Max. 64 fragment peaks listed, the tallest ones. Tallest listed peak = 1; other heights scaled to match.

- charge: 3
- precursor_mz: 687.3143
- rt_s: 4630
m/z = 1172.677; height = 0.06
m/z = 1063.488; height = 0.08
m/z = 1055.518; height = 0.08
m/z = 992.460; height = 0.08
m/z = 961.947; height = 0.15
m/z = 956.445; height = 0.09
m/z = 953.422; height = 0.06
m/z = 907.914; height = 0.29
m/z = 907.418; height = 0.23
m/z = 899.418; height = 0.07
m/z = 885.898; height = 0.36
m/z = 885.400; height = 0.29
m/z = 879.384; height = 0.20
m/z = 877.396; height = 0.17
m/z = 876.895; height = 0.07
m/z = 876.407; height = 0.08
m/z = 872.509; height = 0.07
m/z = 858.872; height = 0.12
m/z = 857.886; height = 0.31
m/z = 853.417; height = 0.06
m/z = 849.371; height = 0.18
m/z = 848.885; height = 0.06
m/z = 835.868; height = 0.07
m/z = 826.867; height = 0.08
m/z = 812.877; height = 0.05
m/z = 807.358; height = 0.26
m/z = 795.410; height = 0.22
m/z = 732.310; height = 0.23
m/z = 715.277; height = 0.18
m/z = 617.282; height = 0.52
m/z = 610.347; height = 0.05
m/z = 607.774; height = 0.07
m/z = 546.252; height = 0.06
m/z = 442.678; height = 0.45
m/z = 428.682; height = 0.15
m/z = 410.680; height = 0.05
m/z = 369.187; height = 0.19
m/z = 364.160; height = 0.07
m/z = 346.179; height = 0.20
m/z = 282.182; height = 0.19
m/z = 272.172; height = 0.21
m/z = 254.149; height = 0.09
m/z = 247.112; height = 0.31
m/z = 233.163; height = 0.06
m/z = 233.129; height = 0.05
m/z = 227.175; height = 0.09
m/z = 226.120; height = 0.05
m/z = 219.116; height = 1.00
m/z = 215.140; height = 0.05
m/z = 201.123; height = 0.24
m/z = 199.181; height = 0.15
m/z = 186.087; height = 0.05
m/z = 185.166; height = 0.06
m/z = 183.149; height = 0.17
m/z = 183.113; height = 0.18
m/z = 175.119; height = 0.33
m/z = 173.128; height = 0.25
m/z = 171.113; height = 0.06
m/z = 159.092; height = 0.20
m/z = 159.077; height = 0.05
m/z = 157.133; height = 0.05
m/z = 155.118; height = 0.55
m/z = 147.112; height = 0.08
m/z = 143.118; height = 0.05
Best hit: M(ox)VVTGAAAEIALFDAC(cam)NPR and a calcium ion in place of two protons (+37.947 Da), position not fixed by the fragments
Match confidence: very likely
Measured neutral mass: 2058.921 Da
Peak annotations: internal TG (159.077), internal VT-CO (173.128), y1 (175.119), b2-CH4SO (183.113), internal VT (201.123), a2 (219.116), b2 (247.112), y2 (272.172), b3-CH4SO (282.182), b3 (346.179), y3-NH3 (369.187), y4 (546.252), y5 (617.282), y6-NH3 (715.277), y6 (732.310), y15++ (807.358), y16-H2O++ (848.885), y16-NH3++ (849.371), y16++ (857.886), y7 (879.384), y17++ (907.418), y17++ isotope (907.914), y8 (992.460), y9 (1063.488)

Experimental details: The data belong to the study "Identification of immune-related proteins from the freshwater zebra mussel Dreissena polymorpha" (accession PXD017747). The sample was sourced from Dreissena polymorpha. Peptides were produced with trypsin as the protease. Spectrometer: Q Exactive HF.